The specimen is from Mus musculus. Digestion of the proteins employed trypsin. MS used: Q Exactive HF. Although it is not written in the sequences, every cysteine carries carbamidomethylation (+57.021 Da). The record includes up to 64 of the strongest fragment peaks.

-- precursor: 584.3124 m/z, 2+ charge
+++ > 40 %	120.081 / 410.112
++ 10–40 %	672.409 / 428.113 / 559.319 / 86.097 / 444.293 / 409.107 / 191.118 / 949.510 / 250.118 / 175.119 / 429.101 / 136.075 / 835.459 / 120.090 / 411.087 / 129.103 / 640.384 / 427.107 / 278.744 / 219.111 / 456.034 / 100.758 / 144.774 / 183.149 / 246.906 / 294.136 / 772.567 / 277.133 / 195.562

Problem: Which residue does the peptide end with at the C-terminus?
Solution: Arginine, R.

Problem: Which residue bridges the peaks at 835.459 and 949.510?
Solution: Gap of 114.051 observed, consistent with residue mass 114.043 for asparagine (N).

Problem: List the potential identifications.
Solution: FANYIDK[Acetyl]VR [very strong, 99%]

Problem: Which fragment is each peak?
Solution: y1 (175.119), y3 (444.293), y4 (559.319), y5 (672.409), y6 (835.459), y7 (949.510), b2 (219.111), a2 (191.118), immonium L/I (86.097), immonium F (120.081), immonium Y (136.075)

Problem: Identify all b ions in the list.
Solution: b2.

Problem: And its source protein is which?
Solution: Vimentin (Vim, P20152), residues 114 to 122.

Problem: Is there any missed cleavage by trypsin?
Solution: The peptide contains none.